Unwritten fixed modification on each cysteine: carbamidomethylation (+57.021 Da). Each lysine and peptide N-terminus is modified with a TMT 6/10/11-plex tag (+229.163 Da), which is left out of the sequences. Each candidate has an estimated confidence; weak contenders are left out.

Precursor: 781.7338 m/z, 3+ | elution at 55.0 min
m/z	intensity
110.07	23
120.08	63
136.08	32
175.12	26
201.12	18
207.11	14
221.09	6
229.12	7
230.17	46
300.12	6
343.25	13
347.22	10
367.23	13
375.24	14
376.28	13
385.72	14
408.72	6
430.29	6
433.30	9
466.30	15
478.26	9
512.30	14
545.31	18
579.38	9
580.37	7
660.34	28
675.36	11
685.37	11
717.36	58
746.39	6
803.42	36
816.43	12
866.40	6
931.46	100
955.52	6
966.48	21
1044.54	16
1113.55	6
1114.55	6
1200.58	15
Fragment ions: 175.12 is y1, 375.24 is y3, 512.30 is y4, 675.36 is y5, 746.39 is y6, 803.42 is y7, 966.48 is y8, 1113.55 is y9, 1200.58 is y10, 343.25 is b1, 430.29 is b2, 545.31 is b3, 660.34 is b4, 717.36 is b5, 816.43 is b6, 931.46 is b7, 1044.54 is b8, 201.12 is SL internal, 221.09 is YG internal, 229.12 is DL internal, 110.07 is Imm-H, 120.08 is Imm-F, 136.08 is Imm-Y, 230.17 is tag ion, 1114.55 is y9 isotope
Rank 1: LSDDGVDLVSFYGAYHSLR
Conf.: 0.99
Other possibilities: none close
Modifications: only the fixed ones
Monoisotopic mass: 2342.1746 Da
Precursor error: +2.1 ppm
Bond coverage: 17 of 18
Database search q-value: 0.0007
From protein: Extracellular matrix protein 2 (Ecm2, Q5FW85)
Taxon: Mus musculus
Order not shown by the fragments: S17-L18

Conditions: Sample species: Mus musculus. Conditions of this sample: strain: C57BL/6 background; material: tibialis anterior muscle; health: mixed: healthy and Duchenne muscular dystrophy models; multiplexed genotypes: wild type, mdx, mdx52 (3 mice each); fraction: IEF fraction 41. Enzymatic digestion was performed using trypsin. The peptide ions were fragmented by HCD; the mass spectrometer was Q Exactive.